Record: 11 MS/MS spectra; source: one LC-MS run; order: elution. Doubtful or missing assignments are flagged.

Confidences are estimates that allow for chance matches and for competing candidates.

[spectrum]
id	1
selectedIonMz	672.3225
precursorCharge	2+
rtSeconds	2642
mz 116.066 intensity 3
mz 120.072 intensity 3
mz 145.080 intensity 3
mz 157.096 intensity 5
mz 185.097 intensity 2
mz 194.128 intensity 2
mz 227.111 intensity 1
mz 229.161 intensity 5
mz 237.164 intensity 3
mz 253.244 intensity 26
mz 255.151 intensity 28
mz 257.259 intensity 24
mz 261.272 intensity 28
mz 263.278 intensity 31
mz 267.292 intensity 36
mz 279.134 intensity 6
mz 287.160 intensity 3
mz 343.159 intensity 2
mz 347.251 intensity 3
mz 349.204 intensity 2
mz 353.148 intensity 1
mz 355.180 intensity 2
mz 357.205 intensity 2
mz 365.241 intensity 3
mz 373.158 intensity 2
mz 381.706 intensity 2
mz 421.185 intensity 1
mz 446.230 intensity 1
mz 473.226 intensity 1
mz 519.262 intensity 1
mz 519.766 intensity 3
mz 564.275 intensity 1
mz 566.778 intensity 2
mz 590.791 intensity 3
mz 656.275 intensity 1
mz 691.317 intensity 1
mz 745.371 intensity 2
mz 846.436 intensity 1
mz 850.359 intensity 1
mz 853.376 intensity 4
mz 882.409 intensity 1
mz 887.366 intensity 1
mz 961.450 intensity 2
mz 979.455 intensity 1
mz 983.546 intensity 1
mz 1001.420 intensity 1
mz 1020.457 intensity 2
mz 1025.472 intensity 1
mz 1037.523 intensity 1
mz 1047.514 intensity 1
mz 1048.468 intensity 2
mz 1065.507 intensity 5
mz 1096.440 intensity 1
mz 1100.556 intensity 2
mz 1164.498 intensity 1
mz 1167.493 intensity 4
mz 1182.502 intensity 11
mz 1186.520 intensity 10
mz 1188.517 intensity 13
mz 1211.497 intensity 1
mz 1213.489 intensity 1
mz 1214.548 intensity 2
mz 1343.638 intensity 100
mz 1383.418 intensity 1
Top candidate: (+304.21)-ADRDESSPY, 0.45
Peak annotations: prec at 1343.64; y2 at 279.13; b7 at 1065.51; y7 at 853.38; b6-NH3 at 961.45; b7-NH3 at 1048.47; b4-NH3 at 745.37; b4^2 at 381.71; a7 at 1037.52; b5^2 at 446.23; b7-H2O at 1047.51

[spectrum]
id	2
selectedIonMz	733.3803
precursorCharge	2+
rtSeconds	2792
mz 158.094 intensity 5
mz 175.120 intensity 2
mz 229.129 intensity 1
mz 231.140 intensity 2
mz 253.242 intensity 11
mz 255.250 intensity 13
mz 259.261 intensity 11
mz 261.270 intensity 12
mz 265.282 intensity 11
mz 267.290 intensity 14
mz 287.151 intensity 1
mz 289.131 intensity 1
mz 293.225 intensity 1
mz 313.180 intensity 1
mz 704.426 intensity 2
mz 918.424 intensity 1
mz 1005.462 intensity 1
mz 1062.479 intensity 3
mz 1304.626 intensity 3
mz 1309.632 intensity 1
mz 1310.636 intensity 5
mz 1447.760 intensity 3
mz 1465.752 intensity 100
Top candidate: (+304.21)-VGSGVSGGEEGAR, 0.90
PTMs: a TMTpro tag on the N-terminus | Formula: C53[13C]7H101N17[15N]2O23 | Termini: one end was not made by the enzyme | Residues the ladder does not order: G4-V5, S6-A12
Peak annotations: prec at 1465.75; y1-NH3 at 158.09; y12 at 1062.48; y1 at 175.12; b5 at 704.43; y11 at 1005.46; y2-NH3 at 229.13; y10 at 918.42

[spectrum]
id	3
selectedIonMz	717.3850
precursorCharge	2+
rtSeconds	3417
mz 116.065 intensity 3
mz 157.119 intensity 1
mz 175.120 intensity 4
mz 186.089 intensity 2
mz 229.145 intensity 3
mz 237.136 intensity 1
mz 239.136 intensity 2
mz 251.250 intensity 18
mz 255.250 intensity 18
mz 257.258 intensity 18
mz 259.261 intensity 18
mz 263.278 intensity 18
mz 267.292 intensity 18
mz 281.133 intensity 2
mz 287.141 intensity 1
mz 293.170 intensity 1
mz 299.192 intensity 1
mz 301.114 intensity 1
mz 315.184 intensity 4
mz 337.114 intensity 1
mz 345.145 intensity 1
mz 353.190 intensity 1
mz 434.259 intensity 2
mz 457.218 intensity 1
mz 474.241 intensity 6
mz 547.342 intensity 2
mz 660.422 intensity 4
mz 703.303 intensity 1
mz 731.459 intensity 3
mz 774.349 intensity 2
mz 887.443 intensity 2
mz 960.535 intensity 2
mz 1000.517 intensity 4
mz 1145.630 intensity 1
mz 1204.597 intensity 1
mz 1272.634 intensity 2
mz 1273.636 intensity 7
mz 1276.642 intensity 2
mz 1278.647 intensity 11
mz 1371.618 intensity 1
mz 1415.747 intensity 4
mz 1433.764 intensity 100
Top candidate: (+304.21)-EIIANDQGNR, 0.90
PTMs: a TMTpro tag on the N-terminus | Formula: C53[13C]7H101N17[15N]2O21 | Termini: one end was not made by the enzyme | Residues the ladder does not order: N5-D6, Q7-G8
Peak annotations: prec at 1433.76; y4 at 474.24; b3 at 660.42; y9 at 1000.52; y1 at 175.12; b4 at 731.46; b6 at 960.54; b2 at 547.34; y7 at 774.35; y8 at 887.44; b1 at 434.26; y6 at 703.30; y4-NH3 at 457.22; b8 at 1145.63

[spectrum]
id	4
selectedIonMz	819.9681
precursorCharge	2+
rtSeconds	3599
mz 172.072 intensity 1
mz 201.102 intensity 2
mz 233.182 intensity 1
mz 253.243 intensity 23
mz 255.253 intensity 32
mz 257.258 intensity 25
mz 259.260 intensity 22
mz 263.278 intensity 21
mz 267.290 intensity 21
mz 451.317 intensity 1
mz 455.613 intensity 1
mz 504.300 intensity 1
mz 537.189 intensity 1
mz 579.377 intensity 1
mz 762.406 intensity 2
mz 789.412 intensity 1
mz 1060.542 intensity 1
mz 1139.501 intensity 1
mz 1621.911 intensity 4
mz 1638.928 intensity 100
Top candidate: (+304.21)-QAEEVAQQK(+304.21), 0.70
Peak annotations: prec at 1638.93; b4 at 762.41; y2 at 579.38; b7 at 1060.54; y1 at 451.32

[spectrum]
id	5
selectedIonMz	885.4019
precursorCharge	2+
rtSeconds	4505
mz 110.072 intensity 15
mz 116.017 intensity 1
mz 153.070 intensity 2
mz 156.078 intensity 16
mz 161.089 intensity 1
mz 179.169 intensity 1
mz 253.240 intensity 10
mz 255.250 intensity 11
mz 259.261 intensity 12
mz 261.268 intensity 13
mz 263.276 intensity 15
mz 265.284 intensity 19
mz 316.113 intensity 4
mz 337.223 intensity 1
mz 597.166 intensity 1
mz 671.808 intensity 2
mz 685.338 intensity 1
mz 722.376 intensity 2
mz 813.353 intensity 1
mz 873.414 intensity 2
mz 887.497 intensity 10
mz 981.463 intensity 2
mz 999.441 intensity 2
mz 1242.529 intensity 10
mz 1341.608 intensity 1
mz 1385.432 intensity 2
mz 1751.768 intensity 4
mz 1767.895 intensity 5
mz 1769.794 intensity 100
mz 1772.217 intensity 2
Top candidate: (+304.21)-SC(+57.02)C(+57.02)TSVNEVIC(+57.02)H, 0.99
PTMs: a TMTpro tag on the N-terminus, carbamidomethylation on C2, carbamidomethylation on C3 and carbamidomethylation on C11 | Formula: C64[13C]7H117N19[15N]2O25S3 | Termini: one end was not made by the enzyme | Residues the ladder does not order: S1-T4, S5-V6, N7-E8
Peak annotations: prec at 1769.79; y1 at 156.08; imm(H) at 110.07; b8 at 1242.53; y2 at 316.11; b6-H2O at 981.46; b6 at 999.44; b9 at 1341.61; b4 at 813.35

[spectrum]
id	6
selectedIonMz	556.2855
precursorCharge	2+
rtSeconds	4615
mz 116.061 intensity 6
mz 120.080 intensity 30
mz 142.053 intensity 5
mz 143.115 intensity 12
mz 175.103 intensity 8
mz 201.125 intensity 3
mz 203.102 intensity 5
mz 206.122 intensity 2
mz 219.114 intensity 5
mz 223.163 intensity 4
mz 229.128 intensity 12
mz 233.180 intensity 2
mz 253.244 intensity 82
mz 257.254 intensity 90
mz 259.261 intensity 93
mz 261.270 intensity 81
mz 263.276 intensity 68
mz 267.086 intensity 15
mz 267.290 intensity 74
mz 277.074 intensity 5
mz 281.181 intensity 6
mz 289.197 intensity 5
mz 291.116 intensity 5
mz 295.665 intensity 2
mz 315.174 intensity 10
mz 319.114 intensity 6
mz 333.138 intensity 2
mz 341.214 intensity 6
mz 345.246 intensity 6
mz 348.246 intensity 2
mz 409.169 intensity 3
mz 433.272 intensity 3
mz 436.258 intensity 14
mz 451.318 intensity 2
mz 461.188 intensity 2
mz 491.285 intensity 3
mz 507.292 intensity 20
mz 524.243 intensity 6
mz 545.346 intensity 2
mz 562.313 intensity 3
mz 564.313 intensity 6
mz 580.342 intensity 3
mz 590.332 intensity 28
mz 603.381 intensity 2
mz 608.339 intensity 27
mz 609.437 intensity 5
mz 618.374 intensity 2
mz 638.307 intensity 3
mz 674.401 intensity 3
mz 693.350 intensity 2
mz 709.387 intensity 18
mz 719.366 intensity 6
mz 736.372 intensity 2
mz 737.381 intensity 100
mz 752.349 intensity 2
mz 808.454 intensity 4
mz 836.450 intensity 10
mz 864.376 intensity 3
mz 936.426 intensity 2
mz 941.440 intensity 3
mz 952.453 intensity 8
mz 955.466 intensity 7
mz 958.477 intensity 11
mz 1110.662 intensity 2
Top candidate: (+304.21)-MATEVAAD, 0.95
PTMs: a TMTpro tag on the N-terminus | Formula: C40[13C]7H79N9[15N]2O17S | Termini: one end was not made by the enzyme | Residues the ladder does not order: A6-D8
Peak annotations: b4 at 737.38; b3-H2O at 590.33; b3 at 608.34; b2 at 507.29; a4 at 709.39; b1 at 436.26; b5 at 836.45; b4-H2O at 719.37; a5 at 808.45; a3 at 580.34

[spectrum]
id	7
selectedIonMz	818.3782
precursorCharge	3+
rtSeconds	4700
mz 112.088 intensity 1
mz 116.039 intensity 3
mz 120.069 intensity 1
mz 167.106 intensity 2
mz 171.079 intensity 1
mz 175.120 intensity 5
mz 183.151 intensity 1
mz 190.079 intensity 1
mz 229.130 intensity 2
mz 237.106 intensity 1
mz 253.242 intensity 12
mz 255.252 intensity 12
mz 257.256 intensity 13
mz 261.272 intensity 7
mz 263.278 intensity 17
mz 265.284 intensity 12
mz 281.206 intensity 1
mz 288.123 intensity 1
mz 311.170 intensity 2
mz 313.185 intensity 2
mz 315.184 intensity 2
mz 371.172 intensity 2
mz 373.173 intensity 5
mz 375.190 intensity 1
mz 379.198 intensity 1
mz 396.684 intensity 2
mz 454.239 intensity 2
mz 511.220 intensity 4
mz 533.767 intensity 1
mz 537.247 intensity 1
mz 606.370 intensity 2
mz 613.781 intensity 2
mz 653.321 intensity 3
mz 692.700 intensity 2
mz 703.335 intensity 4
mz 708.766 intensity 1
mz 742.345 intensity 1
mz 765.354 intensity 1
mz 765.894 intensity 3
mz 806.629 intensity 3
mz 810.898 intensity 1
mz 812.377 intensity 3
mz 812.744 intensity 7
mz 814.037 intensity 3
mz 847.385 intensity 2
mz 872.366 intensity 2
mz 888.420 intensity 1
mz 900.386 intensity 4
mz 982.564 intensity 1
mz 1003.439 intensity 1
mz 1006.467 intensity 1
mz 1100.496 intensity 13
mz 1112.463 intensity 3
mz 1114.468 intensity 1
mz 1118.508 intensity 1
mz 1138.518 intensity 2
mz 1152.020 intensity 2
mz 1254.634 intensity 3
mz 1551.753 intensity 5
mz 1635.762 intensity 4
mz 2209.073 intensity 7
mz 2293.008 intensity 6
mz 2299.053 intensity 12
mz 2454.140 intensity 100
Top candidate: (+304.21)-STC(+57.02)SC(+57.02)PDLQPN(+0.98)GQDLGEGGR, 0.70
Peak annotations: y11 at 1100.50; y1 at 175.12; b5 at 900.39; y7 at 703.34; b7 at 1112.46; prec-H2O^3 at 812.38; b3 at 653.32; imm(R-NH3) at 112.09; y10 at 1003.44; y9 at 888.42

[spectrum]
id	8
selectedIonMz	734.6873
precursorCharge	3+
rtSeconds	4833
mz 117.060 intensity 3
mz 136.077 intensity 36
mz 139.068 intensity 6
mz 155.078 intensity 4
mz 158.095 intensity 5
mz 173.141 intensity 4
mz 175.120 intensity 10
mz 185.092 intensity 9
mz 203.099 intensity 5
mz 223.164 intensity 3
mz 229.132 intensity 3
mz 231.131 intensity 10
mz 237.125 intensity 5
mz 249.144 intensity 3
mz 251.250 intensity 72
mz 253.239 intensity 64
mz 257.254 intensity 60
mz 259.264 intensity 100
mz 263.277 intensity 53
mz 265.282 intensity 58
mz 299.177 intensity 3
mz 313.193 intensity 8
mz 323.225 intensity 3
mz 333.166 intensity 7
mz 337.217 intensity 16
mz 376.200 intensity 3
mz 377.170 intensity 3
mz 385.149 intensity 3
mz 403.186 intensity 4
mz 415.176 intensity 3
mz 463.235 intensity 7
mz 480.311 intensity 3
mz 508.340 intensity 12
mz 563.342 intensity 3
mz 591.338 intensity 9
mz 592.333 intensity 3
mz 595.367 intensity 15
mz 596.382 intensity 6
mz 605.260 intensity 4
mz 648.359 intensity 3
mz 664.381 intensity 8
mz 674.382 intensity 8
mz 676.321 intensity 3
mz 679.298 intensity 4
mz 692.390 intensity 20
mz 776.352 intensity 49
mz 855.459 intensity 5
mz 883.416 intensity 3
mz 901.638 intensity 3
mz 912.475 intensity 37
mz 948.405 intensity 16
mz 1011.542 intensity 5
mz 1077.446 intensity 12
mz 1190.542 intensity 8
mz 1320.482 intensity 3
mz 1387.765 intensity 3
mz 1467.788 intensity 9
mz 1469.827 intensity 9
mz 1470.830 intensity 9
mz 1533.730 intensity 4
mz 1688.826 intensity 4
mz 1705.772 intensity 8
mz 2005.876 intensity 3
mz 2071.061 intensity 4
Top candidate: (+304.21)-GTQTYGVLEGDPSESNSR at M+1, 0.90
PTMs: a TMTpro tag on the N-terminus | Formula: C85[13C]7H146N24[15N]2O36 | Residues the ladder does not order: G1-Q3, G10-D11, S13-E14, N16-S17
Peak annotations: y7 at 776.35; b6 at 912.48; imm(Y) at 136.08; b4 at 692.39; y9 at 948.41; y10 at 1077.45; y1 at 175.12; b3 at 591.34; y11 at 1190.54; b4-H2O at 674.38; y4 at 463.24; b7 at 1011.54; b5 at 855.46; y1-NH3 at 158.10; y6 at 679.30; a3 at 563.34; y3 at 376.20

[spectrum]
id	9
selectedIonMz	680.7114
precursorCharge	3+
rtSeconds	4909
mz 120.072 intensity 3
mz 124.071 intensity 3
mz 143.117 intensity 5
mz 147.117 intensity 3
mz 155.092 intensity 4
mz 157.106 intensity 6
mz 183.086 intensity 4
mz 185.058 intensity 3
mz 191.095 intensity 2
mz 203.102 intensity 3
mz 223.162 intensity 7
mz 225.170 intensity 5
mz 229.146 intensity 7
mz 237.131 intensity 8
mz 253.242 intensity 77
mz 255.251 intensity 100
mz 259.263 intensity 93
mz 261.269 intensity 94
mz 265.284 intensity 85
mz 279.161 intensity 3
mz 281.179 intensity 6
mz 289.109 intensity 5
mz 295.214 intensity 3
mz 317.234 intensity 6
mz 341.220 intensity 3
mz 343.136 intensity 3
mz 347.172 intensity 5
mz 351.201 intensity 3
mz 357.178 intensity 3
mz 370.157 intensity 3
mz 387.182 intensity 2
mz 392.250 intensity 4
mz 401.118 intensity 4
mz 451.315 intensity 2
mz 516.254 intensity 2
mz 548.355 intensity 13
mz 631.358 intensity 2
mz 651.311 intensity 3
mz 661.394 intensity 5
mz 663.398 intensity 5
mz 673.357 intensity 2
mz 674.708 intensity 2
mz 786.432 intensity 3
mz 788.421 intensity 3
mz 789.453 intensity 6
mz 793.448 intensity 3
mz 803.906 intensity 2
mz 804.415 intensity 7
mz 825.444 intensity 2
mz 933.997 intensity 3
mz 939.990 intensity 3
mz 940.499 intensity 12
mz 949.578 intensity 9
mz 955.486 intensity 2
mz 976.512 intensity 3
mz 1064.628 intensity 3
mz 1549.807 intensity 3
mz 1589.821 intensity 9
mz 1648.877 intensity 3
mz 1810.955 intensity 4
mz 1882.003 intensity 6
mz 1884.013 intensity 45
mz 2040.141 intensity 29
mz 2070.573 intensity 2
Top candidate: none found

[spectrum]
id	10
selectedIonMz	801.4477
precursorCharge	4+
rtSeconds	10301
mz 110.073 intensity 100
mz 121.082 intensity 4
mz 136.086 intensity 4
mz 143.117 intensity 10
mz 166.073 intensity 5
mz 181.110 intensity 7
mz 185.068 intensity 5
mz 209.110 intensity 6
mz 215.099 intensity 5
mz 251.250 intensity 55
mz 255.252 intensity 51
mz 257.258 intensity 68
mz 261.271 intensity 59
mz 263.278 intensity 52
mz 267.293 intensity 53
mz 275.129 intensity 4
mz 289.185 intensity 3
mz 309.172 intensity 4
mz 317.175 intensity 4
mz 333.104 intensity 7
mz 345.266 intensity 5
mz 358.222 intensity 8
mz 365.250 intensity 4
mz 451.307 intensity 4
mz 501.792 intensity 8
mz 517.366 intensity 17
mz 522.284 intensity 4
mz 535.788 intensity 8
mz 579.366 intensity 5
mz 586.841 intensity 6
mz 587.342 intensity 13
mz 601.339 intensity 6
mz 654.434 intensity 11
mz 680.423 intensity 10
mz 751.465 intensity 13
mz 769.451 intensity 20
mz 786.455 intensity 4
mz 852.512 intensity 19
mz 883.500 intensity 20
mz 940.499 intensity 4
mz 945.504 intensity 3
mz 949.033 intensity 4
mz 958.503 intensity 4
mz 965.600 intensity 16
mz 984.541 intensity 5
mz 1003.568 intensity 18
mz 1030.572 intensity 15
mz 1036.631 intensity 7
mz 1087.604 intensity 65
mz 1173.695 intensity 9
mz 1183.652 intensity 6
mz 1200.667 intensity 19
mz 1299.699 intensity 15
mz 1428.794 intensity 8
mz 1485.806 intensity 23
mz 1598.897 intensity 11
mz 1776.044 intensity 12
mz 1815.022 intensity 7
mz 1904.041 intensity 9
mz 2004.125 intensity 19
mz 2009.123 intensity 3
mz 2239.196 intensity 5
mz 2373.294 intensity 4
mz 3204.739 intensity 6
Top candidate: no peptide assigned

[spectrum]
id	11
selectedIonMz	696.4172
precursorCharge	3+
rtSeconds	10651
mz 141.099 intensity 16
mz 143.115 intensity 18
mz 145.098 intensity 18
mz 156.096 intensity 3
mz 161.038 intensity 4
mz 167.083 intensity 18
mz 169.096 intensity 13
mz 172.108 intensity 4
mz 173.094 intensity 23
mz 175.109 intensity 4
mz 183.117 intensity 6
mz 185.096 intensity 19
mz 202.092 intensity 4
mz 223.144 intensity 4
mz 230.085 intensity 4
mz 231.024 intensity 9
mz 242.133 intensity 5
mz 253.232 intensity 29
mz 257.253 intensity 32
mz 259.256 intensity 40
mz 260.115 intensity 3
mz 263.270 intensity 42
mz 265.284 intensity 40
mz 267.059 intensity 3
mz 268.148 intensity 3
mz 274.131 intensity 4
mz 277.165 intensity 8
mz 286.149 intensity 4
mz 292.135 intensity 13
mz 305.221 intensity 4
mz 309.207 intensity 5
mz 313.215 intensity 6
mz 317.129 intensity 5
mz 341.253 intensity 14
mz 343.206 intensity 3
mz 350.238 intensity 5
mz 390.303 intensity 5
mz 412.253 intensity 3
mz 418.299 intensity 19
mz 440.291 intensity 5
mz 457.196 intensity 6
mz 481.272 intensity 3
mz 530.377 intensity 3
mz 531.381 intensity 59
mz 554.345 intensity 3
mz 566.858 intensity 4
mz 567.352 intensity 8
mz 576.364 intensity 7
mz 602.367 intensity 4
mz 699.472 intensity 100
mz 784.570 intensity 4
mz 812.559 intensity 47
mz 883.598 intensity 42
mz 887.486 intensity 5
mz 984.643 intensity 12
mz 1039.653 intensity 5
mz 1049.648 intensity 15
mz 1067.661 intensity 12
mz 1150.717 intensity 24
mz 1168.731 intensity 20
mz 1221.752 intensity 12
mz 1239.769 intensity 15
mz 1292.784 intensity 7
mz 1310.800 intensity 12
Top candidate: (+304.21)-IIPAIATTTAAVVGLVC(+57.02)L, 0.90
PTMs: a TMTpro tag on the N-terminus and carbamidomethylation on C17 | Formula: C89[13C]7H168N20[15N]2O26S | Taxon: Cricetulus griseus | Termini: one end was not made by the enzyme | Residues the ladder does not order: P3-A4, T8-V16, C17-L18
Peak annotations: b4 at 699.47; b2 at 531.38; b5 at 812.56; b6 at 883.60; b9-H2O at 1168.73; b1 at 418.30; b10-H2O at 1239.77; y2 at 292.14; b7 at 984.64; b11-H2O at 1310.80; a1 at 390.30

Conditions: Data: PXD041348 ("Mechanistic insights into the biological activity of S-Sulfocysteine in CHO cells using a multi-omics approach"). organism=Cricetulus griseus. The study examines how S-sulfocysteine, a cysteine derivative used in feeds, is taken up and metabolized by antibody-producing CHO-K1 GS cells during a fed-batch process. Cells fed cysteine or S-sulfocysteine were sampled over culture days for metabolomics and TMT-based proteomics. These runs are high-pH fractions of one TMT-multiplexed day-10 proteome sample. Sample details: run type: fraction series; strain: CHO-K1 GS; material: cells; extract: tryptic peptides, high pH reversed-phase fraction; fraction: fraction 1. Digested with trypsin. Tandem mass spectra were obtained on timsTOF Pro.